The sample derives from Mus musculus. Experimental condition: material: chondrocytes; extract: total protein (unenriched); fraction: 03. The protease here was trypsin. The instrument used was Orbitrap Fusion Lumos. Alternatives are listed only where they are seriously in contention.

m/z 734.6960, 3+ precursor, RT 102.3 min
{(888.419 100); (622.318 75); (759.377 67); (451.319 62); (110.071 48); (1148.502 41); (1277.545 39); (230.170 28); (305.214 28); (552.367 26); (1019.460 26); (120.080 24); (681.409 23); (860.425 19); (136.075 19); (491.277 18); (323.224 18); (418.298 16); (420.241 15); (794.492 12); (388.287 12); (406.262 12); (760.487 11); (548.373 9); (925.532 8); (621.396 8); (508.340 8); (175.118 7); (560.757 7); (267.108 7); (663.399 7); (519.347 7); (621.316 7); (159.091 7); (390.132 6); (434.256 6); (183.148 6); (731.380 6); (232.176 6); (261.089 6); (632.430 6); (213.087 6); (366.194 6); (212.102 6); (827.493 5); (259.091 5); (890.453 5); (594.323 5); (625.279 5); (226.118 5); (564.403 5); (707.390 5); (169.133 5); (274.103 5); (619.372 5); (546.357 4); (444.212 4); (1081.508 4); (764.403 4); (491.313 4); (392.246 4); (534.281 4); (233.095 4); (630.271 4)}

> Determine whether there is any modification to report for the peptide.
Reportable modification: yes; a TMTpro tag on the N-terminus and a TMTpro tag on K13.

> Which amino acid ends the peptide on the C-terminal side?
Lysine, symbol K.

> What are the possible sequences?
(tmtpro)-DAMHEMEEMIETK(tmtpro)
Est. probability: 99%

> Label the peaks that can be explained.
110.07	imm(H)
233.10	internal EM-CO
259.09	internal EE
261.09	internal EM
267.11	internal HE
305.21	tag ion
390.13	internal EME
392.25	a1
420.24	b1
451.32	y1
491.28	b2
552.37	y2
594.32	a3
622.32	b3
630.27	b8-H2O++
663.40	y3-H2O
681.41	y3
731.38	a4
759.38	b4
794.49	y4
860.43	a5
888.42	b5
925.53	y5
1019.46	b6
1148.50	b7
1277.55	b8

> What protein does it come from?
Nucleolar protein 14 (Nop14, Q8R3N1), residues 526 to 538.

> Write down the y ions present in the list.
y1, y2, y3, y4 and y5.

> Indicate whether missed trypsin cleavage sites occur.
None.